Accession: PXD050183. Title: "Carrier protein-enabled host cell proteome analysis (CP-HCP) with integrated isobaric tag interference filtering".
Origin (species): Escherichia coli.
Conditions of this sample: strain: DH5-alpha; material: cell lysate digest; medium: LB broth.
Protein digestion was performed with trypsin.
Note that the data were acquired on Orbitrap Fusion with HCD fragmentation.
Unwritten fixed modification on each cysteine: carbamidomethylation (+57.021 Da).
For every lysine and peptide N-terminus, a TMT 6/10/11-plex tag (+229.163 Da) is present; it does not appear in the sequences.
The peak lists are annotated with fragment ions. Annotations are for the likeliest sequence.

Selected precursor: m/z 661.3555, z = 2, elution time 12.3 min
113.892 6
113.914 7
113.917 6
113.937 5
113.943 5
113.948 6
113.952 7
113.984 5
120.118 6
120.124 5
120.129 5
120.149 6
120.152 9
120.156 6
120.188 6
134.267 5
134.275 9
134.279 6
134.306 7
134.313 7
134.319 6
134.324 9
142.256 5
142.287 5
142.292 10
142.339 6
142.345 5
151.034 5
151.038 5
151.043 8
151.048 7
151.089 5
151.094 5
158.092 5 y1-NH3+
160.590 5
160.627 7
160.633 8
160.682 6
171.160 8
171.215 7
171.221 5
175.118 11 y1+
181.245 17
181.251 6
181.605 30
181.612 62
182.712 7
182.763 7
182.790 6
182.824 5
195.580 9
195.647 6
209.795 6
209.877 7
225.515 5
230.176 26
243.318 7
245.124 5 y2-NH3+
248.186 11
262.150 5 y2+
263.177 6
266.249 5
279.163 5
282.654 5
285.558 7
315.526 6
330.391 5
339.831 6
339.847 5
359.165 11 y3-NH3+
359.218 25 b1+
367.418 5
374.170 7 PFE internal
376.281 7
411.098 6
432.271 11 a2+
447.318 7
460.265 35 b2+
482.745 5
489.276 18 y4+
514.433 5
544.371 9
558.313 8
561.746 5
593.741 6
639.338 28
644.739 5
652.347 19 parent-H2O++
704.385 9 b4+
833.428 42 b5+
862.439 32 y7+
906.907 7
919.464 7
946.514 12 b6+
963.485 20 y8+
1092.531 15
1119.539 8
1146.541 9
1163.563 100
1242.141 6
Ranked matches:
* ETPFEINSR (confidence 0.99)
Molecular formula: C55[13C]4H93N14[15N]O19; Precursor error: +6.6 ppm; Share of listed intensity explained: 26%; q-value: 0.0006; Precursor neutral mass: 1320.696 Da; Stretches of unproven order: P3-F4